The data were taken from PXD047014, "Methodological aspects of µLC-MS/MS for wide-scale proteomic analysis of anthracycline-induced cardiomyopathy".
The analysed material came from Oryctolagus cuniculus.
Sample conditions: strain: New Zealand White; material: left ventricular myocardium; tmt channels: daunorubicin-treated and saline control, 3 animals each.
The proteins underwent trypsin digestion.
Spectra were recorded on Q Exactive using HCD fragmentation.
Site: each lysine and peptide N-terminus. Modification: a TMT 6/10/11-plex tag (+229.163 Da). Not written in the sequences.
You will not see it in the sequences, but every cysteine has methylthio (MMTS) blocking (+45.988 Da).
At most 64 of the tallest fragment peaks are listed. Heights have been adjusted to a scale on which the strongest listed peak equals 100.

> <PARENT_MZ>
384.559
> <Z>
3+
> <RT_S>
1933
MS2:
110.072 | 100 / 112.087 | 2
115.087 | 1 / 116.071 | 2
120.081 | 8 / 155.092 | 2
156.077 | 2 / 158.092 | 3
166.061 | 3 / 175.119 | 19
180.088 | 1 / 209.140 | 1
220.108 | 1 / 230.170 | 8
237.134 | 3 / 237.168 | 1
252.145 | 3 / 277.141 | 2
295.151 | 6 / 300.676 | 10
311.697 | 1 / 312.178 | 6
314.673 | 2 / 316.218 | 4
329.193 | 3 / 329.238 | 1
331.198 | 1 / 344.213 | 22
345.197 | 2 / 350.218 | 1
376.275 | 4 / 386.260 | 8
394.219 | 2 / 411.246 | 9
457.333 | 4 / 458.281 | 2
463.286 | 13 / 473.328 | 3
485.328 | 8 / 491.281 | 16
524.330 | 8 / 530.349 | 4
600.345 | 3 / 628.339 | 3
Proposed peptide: NFHLVHR (prob. 99%)
Mods: only the fixed ones; Formula: C50[13C]4H83N16[15N]O11; Calculated mass: 1150.6563 Da; Matched intensity: 79%; Cleavages seen: 6 of 6; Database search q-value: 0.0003; Source protein: Multifunctional fusion protein (ALDH4A1, G1T970); Location: 366-372; Protein's organism: Oryctolagus cuniculus
Fragment assignments: 175.119 is y(1) | 312.178 is y(2) | 411.246 is y(3) | 524.330 is y(4) | 331.198 is y(5)^2+ | 344.213 is b(1) | 491.281 is b(2) | 628.339 is b(3) | 314.673 is b(3)^2+ | 158.092 is y(1)-NH3 | 295.151 is y(2)-NH3 | 394.219 is y(3)-NH3 | 316.218 is a(1) | 463.286 is a(2) | 600.345 is a(3) | 209.140 is int. VH-CO | 237.134 is int. VH | 350.218 is int. HLV | 110.072 is H immonium | 112.087 is R-NH3 immonium | 120.081 is F immonium | 230.170 is tag ion